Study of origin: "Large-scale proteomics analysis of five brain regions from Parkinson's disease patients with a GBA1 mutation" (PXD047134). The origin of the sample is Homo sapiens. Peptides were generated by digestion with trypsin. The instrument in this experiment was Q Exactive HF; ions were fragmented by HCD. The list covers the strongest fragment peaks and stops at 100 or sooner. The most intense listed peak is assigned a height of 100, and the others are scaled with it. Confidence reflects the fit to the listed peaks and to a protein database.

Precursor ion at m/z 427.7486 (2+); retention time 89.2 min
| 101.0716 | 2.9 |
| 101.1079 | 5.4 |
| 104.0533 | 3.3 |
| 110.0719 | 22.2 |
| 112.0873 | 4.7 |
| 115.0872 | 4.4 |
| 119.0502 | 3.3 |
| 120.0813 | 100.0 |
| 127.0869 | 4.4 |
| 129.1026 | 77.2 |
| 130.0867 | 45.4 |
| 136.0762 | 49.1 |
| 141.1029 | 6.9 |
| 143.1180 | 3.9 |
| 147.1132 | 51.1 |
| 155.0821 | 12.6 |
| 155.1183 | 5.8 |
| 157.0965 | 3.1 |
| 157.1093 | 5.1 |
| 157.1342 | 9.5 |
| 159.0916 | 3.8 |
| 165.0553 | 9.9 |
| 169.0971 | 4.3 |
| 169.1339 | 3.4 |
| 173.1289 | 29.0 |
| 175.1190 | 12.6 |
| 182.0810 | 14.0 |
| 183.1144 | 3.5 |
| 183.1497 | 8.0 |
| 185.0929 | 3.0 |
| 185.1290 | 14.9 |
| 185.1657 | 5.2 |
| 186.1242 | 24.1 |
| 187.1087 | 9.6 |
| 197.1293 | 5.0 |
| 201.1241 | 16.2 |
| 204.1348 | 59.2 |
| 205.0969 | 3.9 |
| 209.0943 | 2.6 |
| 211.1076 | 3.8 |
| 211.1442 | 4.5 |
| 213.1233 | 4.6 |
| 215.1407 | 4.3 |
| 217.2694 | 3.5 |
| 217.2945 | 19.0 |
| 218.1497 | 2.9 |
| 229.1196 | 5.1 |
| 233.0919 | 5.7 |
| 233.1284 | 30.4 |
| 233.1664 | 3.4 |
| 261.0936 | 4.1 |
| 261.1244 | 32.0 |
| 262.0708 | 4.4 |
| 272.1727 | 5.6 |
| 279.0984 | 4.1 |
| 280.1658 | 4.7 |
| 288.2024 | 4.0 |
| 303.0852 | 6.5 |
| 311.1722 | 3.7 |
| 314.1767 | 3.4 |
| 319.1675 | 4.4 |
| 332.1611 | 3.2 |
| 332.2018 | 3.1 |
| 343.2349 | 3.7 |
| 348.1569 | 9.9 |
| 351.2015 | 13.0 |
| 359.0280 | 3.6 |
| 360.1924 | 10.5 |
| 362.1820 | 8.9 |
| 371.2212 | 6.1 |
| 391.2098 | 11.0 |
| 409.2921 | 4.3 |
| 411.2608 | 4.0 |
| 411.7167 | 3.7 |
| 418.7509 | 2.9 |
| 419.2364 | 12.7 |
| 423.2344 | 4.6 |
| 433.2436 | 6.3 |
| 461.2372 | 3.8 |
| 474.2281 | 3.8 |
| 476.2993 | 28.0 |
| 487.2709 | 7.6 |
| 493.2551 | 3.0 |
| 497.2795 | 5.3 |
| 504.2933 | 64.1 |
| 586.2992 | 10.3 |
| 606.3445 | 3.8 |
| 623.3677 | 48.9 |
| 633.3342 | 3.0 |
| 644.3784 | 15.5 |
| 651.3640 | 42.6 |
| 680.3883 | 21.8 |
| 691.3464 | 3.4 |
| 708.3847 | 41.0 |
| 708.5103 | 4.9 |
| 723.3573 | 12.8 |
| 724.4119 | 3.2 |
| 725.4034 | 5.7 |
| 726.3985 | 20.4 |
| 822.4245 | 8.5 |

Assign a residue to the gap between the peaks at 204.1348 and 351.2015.
Measured gap 147.0667 versus residue mass 147.0684: a match to phenylalanine (F).

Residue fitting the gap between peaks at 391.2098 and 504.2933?
That is a gap of 113.0835, so it matches leucine or isoleucine (L/I) (residue mass 113.0841).

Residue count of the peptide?
It contains 7 residues.

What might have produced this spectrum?
RFSLFGK
Confidence: probable

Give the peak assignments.
* 147.1132 = y1
* 204.1348 = y2
* 351.2015 = y3
* 391.2098 = b3
* 504.2933 = b4
* 651.3640 = b5
* 708.3847 = b6
* 129.1026 = y1-H2O
* 130.0867 = y1-NH3
* 186.1242 = y2-H2O
* 187.1087 = y2-NH3
* 487.2709 = b4-NH3
* 476.2993 = a4
* 623.3677 = a5
* 680.3883 = a6
* 419.2364 = prec-NH3^2+
* 101.1079 = imm(K)
* 112.0873 = imm(R-NH3)
* 120.0813 = imm(F)

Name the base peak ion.
The annotation at m/z 120.0813 is imm(F), which stands for the immonium ion of phenylalanine.

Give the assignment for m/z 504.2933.
The ion b4 gives the peak at m/z 504.2933; it corresponds to the first 4 residues (RFSL), charge 1+.

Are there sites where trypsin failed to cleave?
After R1; 1 in total.